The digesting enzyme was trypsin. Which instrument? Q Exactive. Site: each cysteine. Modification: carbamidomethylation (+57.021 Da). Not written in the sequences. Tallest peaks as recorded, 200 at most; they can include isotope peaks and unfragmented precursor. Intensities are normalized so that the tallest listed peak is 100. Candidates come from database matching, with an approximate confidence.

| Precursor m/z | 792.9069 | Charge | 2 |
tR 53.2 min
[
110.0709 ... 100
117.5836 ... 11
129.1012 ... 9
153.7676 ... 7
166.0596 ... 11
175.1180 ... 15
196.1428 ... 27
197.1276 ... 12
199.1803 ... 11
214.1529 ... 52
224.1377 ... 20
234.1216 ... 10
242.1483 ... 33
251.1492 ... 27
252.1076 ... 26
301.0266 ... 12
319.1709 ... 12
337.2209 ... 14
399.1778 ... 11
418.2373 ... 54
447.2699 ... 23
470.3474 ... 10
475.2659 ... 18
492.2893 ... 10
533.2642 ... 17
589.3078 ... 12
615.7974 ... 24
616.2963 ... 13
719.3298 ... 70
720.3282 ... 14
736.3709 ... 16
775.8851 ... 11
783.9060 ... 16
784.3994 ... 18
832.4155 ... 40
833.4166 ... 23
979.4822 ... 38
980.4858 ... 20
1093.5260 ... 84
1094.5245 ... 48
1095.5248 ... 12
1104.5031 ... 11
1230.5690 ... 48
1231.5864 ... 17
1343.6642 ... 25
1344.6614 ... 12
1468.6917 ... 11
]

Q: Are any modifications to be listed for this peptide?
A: No reportable modification.

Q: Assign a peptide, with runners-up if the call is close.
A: QILHNFIGEDVSGR (prob. 99%)

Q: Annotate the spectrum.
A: 110.0709 imm(H), 1093.5260 y10, 719.3298 y7, 418.2373 y4, 214.1529 a2, 1230.5690 y11, 1094.5245 y10 isotope, 832.4155 y8, 979.4822 y9, 242.1483 b2, 251.1492 int(LH), 252.1076 int(HN), 1343.6642 y12, 615.7974 y11²⁺, 833.4166 y8 isotope, 980.4858 y9 isotope, 224.1377 b2-H2O, 784.3994 prec-NH3²⁺, 475.2659 b4-NH3, 533.2642 y5, 783.9060 prec-H2O²⁺, 736.3709 b6-NH3, 175.1180 y1, 337.2209 b3-H2O, 720.3282 y7 isotope, 616.2963 y11²⁺ isotope, 319.1709 y3, 1344.6614 y12 isotope, 589.3078 b5-NH3, 1095.5248 y10 2nd isotope, 399.1778 int(HNF), 492.2893 b4